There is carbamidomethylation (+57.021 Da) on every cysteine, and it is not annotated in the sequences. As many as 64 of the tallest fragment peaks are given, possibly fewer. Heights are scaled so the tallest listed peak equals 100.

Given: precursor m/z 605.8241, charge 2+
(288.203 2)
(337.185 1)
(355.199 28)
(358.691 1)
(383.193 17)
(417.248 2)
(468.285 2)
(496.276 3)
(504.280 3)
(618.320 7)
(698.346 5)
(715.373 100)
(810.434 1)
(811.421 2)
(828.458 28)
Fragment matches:
* 288.203 = y2
* 355.199 = a4
* 383.193 = b4
* 417.248 = y3
* 468.285 = a5
* 496.276 = b5
* 504.280 = y4
* 618.320 = y5
* 698.346 = y6-NH3
* 715.373 = y6
* 828.458 = y7
Candidate peptides:
#1 [Gln->pyro-Glu]-QTGILPNSELR: 99%
Modifications: cyclisation to pyroglutamate on the N-terminus
Molecular formula: C52H87N15O18
Monoisotopic mass: 1209.6354 Da
Error: -1.4 ppm
Explained intensity: 97%
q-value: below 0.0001
Source protein: SusC-like TonB-dependent receptor (Fjoh_0403, A5FMY7)
Residues: 387-397
Protein's organism: Flavobacterium johnsoniae
Neutral mass: 1209.634 Da
Order not shown by the fragments: Q1-I4, L10-R11

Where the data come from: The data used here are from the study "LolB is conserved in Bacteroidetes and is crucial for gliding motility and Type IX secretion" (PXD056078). The sample was sourced from Flavobacterium johnsoniae. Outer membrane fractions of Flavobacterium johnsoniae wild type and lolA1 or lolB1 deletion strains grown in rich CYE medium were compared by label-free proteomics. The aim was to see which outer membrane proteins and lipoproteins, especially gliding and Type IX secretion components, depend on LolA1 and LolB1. The proteins were cleaved with trypsin. Instrument: timsTOF Pro.